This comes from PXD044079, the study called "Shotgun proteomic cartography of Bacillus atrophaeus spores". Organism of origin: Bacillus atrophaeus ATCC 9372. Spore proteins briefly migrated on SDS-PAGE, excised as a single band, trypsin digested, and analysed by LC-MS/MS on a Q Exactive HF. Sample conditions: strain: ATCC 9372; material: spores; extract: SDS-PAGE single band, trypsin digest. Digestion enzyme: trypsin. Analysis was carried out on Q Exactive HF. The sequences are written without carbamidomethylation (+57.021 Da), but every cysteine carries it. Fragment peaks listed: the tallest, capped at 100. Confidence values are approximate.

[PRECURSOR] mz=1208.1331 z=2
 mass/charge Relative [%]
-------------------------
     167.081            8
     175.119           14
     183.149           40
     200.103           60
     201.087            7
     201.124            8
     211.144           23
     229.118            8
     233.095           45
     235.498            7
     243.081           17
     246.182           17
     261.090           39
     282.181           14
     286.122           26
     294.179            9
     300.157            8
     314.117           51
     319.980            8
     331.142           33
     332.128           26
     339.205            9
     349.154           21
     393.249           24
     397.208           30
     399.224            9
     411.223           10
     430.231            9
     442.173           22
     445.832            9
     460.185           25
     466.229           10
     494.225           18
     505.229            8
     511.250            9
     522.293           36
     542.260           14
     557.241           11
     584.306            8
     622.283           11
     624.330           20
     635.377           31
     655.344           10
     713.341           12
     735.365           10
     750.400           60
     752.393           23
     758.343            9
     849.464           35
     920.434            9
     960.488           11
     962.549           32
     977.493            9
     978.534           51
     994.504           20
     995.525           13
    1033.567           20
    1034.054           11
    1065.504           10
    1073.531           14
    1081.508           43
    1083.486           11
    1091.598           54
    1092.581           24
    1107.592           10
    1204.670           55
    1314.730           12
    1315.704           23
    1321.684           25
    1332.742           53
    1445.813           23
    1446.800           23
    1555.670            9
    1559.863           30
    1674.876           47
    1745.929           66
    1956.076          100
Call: EMAQPIADNLQLELVDIEFVK
Confidence in the match: 0.99
Other contenders: nothing close
Modifications: none
Chemical formula: C108H175N25O35S
Monoisotopic mass: 2414.2403 Da
Backbone bonds with an ion: 18 of 20
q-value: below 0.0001
Source protein: Ribosome maturation factor RimP (rimP, A0ABM5LWW4)
Observed mass: 2414.252 Da
What each peak is:
183.149 → PI-CO internal
200.103 → AQ internal
201.124 → DI-CO internal
211.144 → PI internal
229.118 → DI internal
233.095 → a2
243.081 → b2-H2O
246.182 → y2
261.090 → b2
282.181 → PIA internal
300.157 → IAD internal
314.117 → b3-H2O
331.142 → MAQ internal
332.128 → b3
339.205 → QPI internal
393.249 → y3
397.208 → PIAD internal
442.173 → b4-H2O
460.185 → b4
505.229 → DIEF internal
511.250 → PIADN internal
522.293 → y4
557.241 → b5
624.330 → PIADNL internal
635.377 → y5
750.400 → y6
849.464 → y7
962.549 → y8
978.534 → y17++
1033.567 → y18-H2O++
1034.054 → y18-NH3++
1065.504 → b10-H2O
1091.598 → y9
1204.670 → y10
1314.730 → y11-H2O
1315.704 → y11-NH3
1332.742 → y11
1445.813 → y12
1559.863 → y13
1674.876 → y14
1745.929 → y15
1956.076 → y17